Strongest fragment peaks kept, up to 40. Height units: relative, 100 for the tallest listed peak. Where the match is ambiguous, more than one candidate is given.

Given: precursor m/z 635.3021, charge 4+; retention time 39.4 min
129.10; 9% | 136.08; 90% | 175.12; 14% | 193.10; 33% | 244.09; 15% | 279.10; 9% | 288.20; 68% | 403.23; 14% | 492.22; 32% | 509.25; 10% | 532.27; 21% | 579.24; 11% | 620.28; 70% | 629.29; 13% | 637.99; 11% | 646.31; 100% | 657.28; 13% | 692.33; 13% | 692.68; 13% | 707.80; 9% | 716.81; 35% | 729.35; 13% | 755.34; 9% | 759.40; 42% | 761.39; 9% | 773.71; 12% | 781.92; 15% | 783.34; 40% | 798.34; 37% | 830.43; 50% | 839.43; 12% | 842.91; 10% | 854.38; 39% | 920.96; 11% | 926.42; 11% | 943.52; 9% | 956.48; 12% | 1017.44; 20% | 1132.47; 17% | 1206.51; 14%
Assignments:
| m/z | ion |
|---|---|
| 136.08 | immonium Y |
| 175.12 | y(1) |
| 244.09 | internal DQ |
| 279.10 | internal YD |
| 288.20 | y(2) |
| 403.23 | y(3) |
| 492.22 | b(4) |
| 532.27 | y(4) |
| 620.28 | b(5) |
| 629.29 | y(5)-17 |
| 646.31 | y(5) |
| 707.80 | b(12)-18^2+ |
| 716.81 | b(12)^2+ |
| 755.34 | a(6) |
| 759.40 | y(6) |
| 783.34 | b(6) |
| 798.34 | b(13)^2+ |
| 830.43 | y(7) |
| 842.91 | y(14)^2+ |
| 854.38 | b(7) |
| 943.52 | y(8) |
| 1017.44 | b(8) |
| 1132.47 | b(9) |
First choice: RGYDQYAYDGKDYIALNEDLR - 0.99
PTMs: none | Molecular formula: C112H164N30O38 | Mass error: -1.2 ppm | Backbone bonds with an ion: 15 of 20 | Precursor neutral mass: 2537.179 Da

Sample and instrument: Sampled organism(s): Homo sapiens. Tandem mass spectra were obtained by HCD.